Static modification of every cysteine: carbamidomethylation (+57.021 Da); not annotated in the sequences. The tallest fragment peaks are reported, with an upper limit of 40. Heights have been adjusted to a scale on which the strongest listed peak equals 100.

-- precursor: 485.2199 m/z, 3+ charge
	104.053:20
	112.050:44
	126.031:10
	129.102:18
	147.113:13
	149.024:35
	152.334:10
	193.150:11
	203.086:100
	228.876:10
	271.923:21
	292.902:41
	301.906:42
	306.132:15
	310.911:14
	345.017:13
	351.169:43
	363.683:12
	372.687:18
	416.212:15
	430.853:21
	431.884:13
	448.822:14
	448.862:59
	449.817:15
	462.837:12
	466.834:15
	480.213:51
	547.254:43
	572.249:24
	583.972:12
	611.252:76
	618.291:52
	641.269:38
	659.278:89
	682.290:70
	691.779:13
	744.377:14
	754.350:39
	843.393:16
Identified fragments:
mz,ion
104.053,Imm-M
129.102,y1-H2O
147.113,y1
203.086,AM internal
306.132,y5²⁺
351.169,y3
416.212,y4-CH4SO
480.213,y4
547.254,y5-CH4SO
572.249,b5
611.252,y5
618.291,y6-CH4SO
641.269,b6-H2O
659.278,b6
682.290,y6
754.350,b7-H2O
843.393,b8
Call: AYHAESIAMEGM[+15.9949]K - almost certain, 99%
Mods: oxidation on M12
Theoretical neutral mass: 1452.6377 Da
Share of listed intensity explained: 61%
Bonds covered: 7 of 12
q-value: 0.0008
Protein match: LIM zinc-binding domain-containing protein (A0A913YTC3)
Protein positions: 36-48
Organism: Exaiptasia diaphana
Neutral mass: 1452.638 Da
Residues whose order the peaks leave open: A1-E5, G11-M12

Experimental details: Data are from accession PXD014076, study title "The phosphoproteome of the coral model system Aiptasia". Source species: Exaiptasia diaphana. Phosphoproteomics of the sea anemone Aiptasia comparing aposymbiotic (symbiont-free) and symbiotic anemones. The sample: material: whole anemones; extract: TiO2 phosphopeptide enrichment after high pH fractionation. The protease used was trypsin. The peak lists were processed by MaxQuant, which moves fragments of known charge to their 1+ m/z.